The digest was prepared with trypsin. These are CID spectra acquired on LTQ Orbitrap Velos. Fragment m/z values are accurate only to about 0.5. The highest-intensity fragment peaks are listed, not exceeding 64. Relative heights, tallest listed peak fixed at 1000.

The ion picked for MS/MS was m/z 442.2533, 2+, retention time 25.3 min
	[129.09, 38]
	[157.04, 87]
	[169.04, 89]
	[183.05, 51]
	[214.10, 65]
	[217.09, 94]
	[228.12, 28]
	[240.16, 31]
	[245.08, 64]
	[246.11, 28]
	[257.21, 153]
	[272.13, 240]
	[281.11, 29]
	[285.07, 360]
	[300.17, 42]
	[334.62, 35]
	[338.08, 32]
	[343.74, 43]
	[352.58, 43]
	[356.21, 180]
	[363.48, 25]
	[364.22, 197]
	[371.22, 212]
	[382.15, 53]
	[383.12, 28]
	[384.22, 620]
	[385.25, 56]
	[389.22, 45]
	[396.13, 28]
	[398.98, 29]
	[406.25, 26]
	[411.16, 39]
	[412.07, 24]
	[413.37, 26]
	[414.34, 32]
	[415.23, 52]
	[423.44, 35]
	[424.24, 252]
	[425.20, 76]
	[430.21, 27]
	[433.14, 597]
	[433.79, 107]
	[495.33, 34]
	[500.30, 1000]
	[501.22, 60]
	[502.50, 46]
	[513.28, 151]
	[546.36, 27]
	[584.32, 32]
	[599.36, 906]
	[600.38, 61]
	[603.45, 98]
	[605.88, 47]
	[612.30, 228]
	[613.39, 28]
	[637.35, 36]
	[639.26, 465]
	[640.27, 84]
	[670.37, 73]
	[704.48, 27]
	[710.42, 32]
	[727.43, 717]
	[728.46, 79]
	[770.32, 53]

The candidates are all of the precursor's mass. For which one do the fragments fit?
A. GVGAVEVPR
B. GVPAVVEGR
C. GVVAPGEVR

Answer: A (GVGAVEVPR).

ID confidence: very high, 99%
Peaks accounted for: y4 (500.30), y5 (599.36), y7 (727.43), b5 (384.22), precursor-H2O^2 (433.14), b4 (285.07), y2 (272.13), b7 (612.30), y3 (371.22), y7^2 (364.22), a5 (356.21), b6 (513.28), b2 (157.04), y7 isotope (728.46), y6 (670.37), b3 (214.10), y5 isotope (600.38), y4 isotope (501.22), b5 isotope (385.25), a2 (129.09), b6-H2O (495.33), a7 (584.32), y7-NH3 (710.42), b7 isotope (613.39)